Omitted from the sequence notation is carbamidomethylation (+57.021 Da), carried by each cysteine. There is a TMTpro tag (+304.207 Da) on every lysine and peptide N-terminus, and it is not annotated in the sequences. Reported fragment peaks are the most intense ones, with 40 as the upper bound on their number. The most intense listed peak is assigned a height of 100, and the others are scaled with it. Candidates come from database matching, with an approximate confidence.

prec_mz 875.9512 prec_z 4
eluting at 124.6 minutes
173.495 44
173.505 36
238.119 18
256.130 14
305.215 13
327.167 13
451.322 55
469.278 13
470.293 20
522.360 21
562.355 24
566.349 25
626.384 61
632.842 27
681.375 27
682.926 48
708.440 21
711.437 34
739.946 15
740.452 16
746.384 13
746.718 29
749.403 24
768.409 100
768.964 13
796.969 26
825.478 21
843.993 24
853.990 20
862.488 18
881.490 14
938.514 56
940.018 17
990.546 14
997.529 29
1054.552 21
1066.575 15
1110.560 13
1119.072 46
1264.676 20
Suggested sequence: KSDLAQLGGGGGGGDDNEPTGAGISDDK - very strong, 99%
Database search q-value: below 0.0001
From protein: Deoxynucleotidyltransferase terminal-interacting protein 2 (Dnttip2, Q8R2M2)
Taxon: Mus musculus
Order not fixed by the main ion series: K1-D3, L4-A5, G14-D15, P19-T20, G21-A22
Assigned peaks: PTG-H2O internal = 238.119, PTG internal = 256.130, intact tag = 305.215, PTGA internal = 327.167, y1+ = 451.322, b3++ = 470.293, b5++ = 562.355, y2+ = 566.349, b6++ = 626.384, y10++ = 632.842, y3+ = 681.375, b7++ = 682.926, b8++ = 711.437, b9++ = 739.946, b9++ iso1 = 740.452, y4+ = 768.409, b11++ = 796.969, b12++ = 825.478, b13++ = 853.990, y5+ = 881.490, y6+ = 938.514, b15++ = 940.018, b16++ = 997.529, b17++ = 1054.552, y8+ = 1066.575, b18-NH3++ = 1110.560, b18++ = 1119.072, y10+ = 1264.676

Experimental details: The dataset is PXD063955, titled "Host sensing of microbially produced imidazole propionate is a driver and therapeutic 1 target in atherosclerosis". Species of origin: Mus musculus. Digestion: trypsin. Acquisition: HCD on Orbitrap Fusion.